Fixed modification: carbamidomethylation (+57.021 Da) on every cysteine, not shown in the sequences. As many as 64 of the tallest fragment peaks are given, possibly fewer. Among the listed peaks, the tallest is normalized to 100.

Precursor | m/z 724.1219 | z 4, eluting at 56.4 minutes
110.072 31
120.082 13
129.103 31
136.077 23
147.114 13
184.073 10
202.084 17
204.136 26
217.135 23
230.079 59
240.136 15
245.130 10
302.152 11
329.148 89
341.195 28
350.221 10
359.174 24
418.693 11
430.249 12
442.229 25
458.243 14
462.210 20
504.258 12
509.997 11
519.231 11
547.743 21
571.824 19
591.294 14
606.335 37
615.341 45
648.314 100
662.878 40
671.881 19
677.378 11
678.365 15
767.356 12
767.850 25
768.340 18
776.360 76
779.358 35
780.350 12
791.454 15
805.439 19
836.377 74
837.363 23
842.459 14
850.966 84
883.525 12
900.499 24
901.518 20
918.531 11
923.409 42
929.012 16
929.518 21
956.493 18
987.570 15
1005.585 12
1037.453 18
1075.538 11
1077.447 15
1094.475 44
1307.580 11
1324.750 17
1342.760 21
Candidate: NDVIVHITLHSLPFGGVGNSGMGSYHGK, probability 99%
PTMs: none | Calculated monoisotopic mass: 2892.4341 Da | Intensity explained: 87% | Backbone bonds with an ion: 22 of 27 | Stretches of unproven order: N1-D2, V5-H6, T8-L9, P13-F14
Labelled peaks:
147.114 y1
204.136 y2
341.195 y3
504.258 y4
591.294 y5
648.314 y6
779.358 y7
836.377 y8
418.693 y8^2+
923.409 y9
462.210 y9^2+
1037.453 y10
519.231 y10^2+
1094.475 y11
547.743 y11^2+
1307.580 y14
776.360 y16^2+
230.079 b2
329.148 b3
442.229 b4
678.365 b6
791.454 b7
1005.585 b9
571.824 b10^2+
615.341 b11^2+
1342.760 b12
671.881 b12^2+
850.966 b16^2+
900.499 b17^2+
929.012 b18^2+
129.103 y1-H2O
1077.447 y11-NH3
767.356 y16-H2O^2+
767.850 y16-NH3^2+
987.570 b9-H2O
606.335 b11-H2O^2+
1324.750 b12-H2O
662.878 b12-H2O^2+
842.459 b16-NH3^2+
202.084 a2
217.135 internal-PF-CO
245.130 internal-PF
302.152 internal-PFG
350.221 internal-IVH
359.174 internal-PFGG
458.243 internal-PFGGV
110.072 imm(H)
120.082 imm(F)
136.077 imm(Y)
929.518 b18^2+ isotope

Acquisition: The material is from Homo sapiens. Fragmentation method: HCD.